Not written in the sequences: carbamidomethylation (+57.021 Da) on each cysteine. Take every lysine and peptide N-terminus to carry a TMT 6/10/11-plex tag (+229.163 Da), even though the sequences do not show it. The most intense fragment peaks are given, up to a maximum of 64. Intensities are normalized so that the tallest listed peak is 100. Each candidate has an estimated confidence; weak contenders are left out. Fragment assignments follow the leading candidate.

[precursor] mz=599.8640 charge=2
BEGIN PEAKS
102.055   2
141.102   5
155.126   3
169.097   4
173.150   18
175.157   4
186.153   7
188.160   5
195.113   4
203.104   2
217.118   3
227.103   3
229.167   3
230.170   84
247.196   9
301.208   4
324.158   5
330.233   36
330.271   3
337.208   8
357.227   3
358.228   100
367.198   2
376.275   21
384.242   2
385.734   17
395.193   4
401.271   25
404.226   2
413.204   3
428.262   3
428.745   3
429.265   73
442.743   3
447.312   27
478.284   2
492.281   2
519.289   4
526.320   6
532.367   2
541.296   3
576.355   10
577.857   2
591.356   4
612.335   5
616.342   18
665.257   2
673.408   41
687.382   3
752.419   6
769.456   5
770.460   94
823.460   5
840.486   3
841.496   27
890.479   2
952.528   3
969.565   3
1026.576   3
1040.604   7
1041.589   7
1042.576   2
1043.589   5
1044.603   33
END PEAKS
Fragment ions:
358.228 b1
770.460 y5
230.170 tag ion
429.265 b2
673.408 y4
330.233 a1
447.312 y2
841.496 y6
401.271 a2
376.275 y1
385.734 y5²⁺
576.355 y3
337.208 y4²⁺
752.419 b5
526.320 b3
324.158 PPE internal
141.102 AP-CO internal
395.193 APPE internal
169.097 AP internal
195.113 PP internal
227.103 PE internal
102.055 immonium E
Sequence: QAPPEAK
Match confidence: 0.99
Competing matches: none
Molecular formula: C48[13C]8H93N11[15N]2O15 | Error: +0.9 ppm | Cleavages seen: 6 of 6 | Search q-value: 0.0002 | Source protein: Secretoglobin family 1A member 1 (LOC102150542, A0A3Q2HLK8) | Organism: Equus caballus | Measured neutral mass: 1197.713 Da | Specificity: one end was not made by the enzyme | Order not fixed by the main ion series: none

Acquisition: The biological source of the sample is Equus caballus. Experimental condition: material: saliva; mixed conditions: acute abdominal disease and healthy horses with pooled internal standard. Proteins were cut into peptides with trypsin. Source instrument: Q Exactive Plus.